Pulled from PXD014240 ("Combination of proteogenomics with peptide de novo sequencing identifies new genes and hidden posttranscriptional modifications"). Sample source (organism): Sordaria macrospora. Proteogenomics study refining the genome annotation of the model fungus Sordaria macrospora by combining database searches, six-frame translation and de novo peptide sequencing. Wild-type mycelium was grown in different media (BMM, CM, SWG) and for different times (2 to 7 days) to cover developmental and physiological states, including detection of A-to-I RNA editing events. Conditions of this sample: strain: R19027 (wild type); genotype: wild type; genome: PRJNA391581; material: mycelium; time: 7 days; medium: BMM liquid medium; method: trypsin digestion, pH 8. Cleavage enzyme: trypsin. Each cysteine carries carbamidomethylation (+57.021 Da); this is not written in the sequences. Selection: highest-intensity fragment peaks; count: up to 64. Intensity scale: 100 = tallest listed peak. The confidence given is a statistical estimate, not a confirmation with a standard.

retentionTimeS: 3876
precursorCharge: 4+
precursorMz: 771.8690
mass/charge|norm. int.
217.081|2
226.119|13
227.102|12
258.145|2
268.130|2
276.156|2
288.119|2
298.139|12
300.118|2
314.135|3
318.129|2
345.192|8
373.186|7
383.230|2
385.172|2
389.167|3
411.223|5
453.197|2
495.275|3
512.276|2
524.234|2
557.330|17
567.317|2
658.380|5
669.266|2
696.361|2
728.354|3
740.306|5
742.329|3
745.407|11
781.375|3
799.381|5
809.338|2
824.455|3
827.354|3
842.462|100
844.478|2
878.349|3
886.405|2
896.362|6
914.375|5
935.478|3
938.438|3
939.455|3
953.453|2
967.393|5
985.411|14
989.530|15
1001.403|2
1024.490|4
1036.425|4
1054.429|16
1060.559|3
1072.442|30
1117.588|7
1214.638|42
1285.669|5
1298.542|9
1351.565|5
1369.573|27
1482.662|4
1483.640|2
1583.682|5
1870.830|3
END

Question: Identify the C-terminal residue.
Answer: K, lysine.

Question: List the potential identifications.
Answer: APEPESESSASPEAITSEAPGAFPSTPAIEK, 0.98

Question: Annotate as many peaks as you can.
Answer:
842.462,y(8)
1214.638,y(12)
1072.442,b(11)
1369.573,b(14)
557.330,y(5)
1054.429,b(11)-H2O
989.530,y(9)
985.411,b(10)
226.119,int. APG
298.139,b(3)
227.102,int. PE
745.407,y(7)
1298.542,b(13)
1117.588,y(11)
373.186,int. PGAF
896.362,b(9)-H2O
658.380,y(6)
1351.565,b(14)-H2O
1583.682,b(16)
967.393,b(10)-H2O
411.223,int. PEAI
914.375,b(9)
1285.669,y(13)
740.306,b(7)
1482.662,b(15)
314.135,int. PES
824.455,y(8)-H2O
1870.830,b(19)
389.167,int. TSEA
827.354,b(8)
1060.559,y(10)
495.275,y(9)^2+
383.230,int. TPAI
524.234,b(5)
385.172,int. ASPE
809.338,b(8)-H2O
567.317,int. PSTPAI
453.197,int. PEPE
300.118,int. TSE-H2O
288.119,int. SEA
217.081,int. ES
318.129,int. TSE
276.156,y(2)
258.145,y(2)-H2O

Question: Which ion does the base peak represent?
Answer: The annotation at m/z 842.462 is y(8), which stands for the last 8 residues (PSTPAIEK), charge 1+.

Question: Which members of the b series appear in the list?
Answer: b3, b5, b7, b8, b9, b10, b11, b13, b14, b15, b16 and b19.